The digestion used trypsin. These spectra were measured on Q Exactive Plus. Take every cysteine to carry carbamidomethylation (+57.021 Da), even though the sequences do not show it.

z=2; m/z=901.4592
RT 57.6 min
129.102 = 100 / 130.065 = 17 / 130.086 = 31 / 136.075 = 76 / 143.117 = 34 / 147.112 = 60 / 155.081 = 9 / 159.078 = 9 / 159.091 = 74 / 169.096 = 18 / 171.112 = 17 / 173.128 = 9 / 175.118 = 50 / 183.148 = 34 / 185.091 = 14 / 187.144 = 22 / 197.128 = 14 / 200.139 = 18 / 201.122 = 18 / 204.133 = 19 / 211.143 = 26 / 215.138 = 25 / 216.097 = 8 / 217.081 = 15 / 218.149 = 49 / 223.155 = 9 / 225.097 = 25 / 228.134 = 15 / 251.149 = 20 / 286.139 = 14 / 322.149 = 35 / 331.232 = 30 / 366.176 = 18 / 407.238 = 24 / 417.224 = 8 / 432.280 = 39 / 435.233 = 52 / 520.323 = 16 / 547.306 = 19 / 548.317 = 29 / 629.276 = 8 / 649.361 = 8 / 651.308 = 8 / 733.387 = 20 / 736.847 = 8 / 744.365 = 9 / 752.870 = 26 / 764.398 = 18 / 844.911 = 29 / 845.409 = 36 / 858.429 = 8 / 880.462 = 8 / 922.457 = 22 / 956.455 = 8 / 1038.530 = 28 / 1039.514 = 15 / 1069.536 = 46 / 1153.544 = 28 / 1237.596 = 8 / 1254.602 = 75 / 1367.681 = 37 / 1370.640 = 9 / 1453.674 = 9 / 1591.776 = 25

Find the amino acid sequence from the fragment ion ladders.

A precursor at m/z 901.4592 with charge 2+ means a neutral mass of 1800.904 Da.

The y ions, taken from the C-terminus, build up from water plus a proton (19.018):
y1 147.112: +128.094 = K
y2 218.149: +71.037 = A
y3 331.232: +113.083 = L/I
y4 432.280: +101.048 = T
y5 547.306: +115.026 = D
y6 733.387: +186.081 = W
y7 880.462: +147.075 = F
y9 1038.530: +158.068 = a gap that fits A + S, or G + T (order open)
y10 1153.544: +115.014 = D
y11 1254.602: +101.058 = T
y12 1367.681: +113.079 = L/I
y14 1591.776: +224.095 = a gap that fits H + S (order open)
Going from the last y ion to the whole peptide (MH+): 210.14 = a gap that fits L/I + P (order open)

b series | from N-terminus | start H+ (1.007):
b2 211.143: +210.136 = a gap that fits L/I + P (order open)
b4 435.233: +224.090 = a gap that fits H + S (order open)
b5 548.317: +113.084 = L/I
b6 649.361: +101.044 = T
b7 764.398: +115.037 = D
b9 922.457: +158.059 = a gap that fits A + S, or G + T (order open)
b10 1069.536: +147.079 = F
b12 1370.640: +301.104 = a gap that fits D + W (order open)

Combined: <gap 210.136><gap 224.090>LTD<gap 158.059>FWDTLAK. These steps give only the mass of each gap. L = Leu or Ile.

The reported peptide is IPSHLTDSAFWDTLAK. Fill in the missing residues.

210.136 Da is IP, whose residues add up to 210.137.
224.090 Da is SH, whose residues add up to 224.091.
158.059 Da is SA, whose residues add up to 158.069.
Total: 1800.905 Da calculated, 1800.904 Da from the precursor.

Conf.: very strong
Labelled peaks: 129.102: y1-H2O, 130.086: y1-NH3, 147.112: y1, 159.091: imm W, 183.148: a2, 185.091: internal-PS, 187.144: internal-LT-CO, 197.128: internal-LT-H2O, 200.139: y2-H2O, 201.122: y2-NH3, 211.143: b2, 215.138: internal-LT, 217.081: internal-TD, 218.149: y2, 223.155: internal-HL-CO, 225.097: internal-SH, 251.149: internal-HL, 322.149: internal-PSH, 331.232: y3, 407.238: a4, 417.224: b4-H2O, 432.280: y4, 435.233: b4, 520.323: a5, 547.306: y5, 548.317: b5, 649.361: b6, 651.308: internal-PSHLTD, 733.387: y6, 744.365: y13-NH3++, 752.870: y13++, 764.398: b7, 844.911: y15++, 845.409: y15++ M+1, 880.462: y7, 922.457: b9, 1038.530: y9, 1069.536: b10, 1153.544: y10, 1237.596: b11-H2O, 1254.602: y11, 1367.681: y12, 1370.640: b12, 1453.674: b13-H2O, 1591.776: y14